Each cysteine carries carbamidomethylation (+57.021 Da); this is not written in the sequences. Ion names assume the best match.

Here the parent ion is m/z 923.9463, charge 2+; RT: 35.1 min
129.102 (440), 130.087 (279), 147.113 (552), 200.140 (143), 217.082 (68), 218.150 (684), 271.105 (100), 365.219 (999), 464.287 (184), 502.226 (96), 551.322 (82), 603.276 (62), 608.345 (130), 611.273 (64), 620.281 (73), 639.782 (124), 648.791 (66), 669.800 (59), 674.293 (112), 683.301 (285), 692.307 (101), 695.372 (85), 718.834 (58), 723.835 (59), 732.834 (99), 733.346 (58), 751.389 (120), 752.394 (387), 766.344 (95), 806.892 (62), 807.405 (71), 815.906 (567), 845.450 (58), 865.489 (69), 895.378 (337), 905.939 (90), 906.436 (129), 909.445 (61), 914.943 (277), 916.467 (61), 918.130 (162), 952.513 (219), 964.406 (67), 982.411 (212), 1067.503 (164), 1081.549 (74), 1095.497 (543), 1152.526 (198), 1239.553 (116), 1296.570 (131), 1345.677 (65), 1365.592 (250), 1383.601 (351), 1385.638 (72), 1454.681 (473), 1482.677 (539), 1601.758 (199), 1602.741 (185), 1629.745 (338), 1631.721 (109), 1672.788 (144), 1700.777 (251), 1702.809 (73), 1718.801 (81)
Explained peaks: 147.113 (y1 +K); 218.150 (y2 +A); 365.219 (y3 +F); 464.287 (y4 +V); 551.322 (y5 +S); 608.345 (y6 +G); 695.372 (y7 +S); 752.394 (y8 +G); 865.489 (y9 +I); 952.513 (y10 +S); 1081.549 (y11 +E); 1345.677 (y13 +TY); 751.389 (y14^2 +R); 815.906 (y15^2 +E); 217.082 (b2 +SE); 502.226 (b4 +ER); 603.276 (b5 +T); 766.344 (b6 +Y); 895.378 (b7 +E); 982.411 (b8 +S); 1095.497 (b9 +I); 1152.526 (b10 +G); 1239.553 (b11 +S); 620.281 (b11^2); 1296.570 (b12 +G); 648.791 (b12^2); 1383.601 (b13 +S); 692.307 (b13^2); 1482.677 (b14 +V); 1629.745 (b15 +F); 1700.777 (b16 +A); 129.102 (y1-18); 130.087 (y1-17); 200.140 (y2-18); 807.405 (y15-17^2); 964.406 (b8-18); 611.273 (b11-18^2); 639.782 (b12-18^2); 1365.592 (b13-18); 683.301 (b13-18^2); 732.834 (b14-18^2); 1067.503 (a9); 1454.681 (a14); 1672.788 (a16); 914.943 (precursor-18^2)
Match: SEERTYESIGSGSVFAK
Reliability: 0.99
Modified residues: none | Chemical formula: C79H123N21O30 | Error: +1.9 ppm | Backbone bonds with an ion: 15 of 16 | Order not fixed by the main ion series: S1-E2

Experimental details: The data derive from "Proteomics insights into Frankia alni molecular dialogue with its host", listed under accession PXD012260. The biological material was derived from Frankia alni ACN14a. Sample details: strain: ACN14a. Enzyme: trypsin. Instrument = Q Exactive.